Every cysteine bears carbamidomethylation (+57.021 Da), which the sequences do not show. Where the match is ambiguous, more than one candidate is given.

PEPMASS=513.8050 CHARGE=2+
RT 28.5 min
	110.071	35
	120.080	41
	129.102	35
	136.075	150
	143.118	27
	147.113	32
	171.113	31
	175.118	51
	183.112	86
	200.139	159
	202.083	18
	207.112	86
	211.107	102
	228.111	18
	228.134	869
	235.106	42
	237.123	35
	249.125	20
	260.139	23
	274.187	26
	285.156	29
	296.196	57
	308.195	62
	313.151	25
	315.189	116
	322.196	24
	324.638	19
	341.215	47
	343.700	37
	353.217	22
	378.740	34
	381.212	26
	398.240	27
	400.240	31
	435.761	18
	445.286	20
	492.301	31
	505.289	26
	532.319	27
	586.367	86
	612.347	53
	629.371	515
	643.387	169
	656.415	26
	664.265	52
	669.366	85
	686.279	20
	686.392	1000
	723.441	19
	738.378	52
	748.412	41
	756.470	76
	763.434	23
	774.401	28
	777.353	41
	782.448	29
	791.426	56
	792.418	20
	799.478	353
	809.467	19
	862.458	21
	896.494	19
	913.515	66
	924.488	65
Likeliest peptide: LNIGPSK[+43.0058]VR (prob. 90%)
PTMs: carbamylation on K7 | Elemental formula: C44H79N15O13 | Theoretical neutral mass: 1025.5982 Da | Error: -2.7 ppm | Bond coverage: 8 of 8 | Residues whose order the peaks leave open: none
Ions assigned: 175.118 is y(1), 274.187 is y(2), 445.286 is y(3), 532.319 is y(4), 629.371 is y(5), 315.189 is y(5)++, 686.392 is y(6), 343.700 is y(6)++, 799.478 is y(7), 400.240 is y(7)++, 913.515 is y(8), 228.134 is b(2), 341.215 is b(3), 398.240 is b(4), 612.347 is y(5)-NH3, 669.366 is y(6)-NH3, 782.448 is y(7)-NH3, 896.494 is y(8)-NH3, 211.107 is b(2)-NH3, 381.212 is b(4)-NH3, 200.139 is a(2), 505.289 is p-NH3++, 143.118 is internal-IG-CO, 171.113 is internal-IG, 285.156 is internal-NIG

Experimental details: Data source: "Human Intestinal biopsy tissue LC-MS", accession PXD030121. The sample comes from Homo sapiens. Sample details: material: colon biopsy tissue; clinical group: severe ulcerative colitis; treatment: none (no infliximab history). Digestion enzyme: trypsin. Acquisition: HCD on Orbitrap Exploris 480.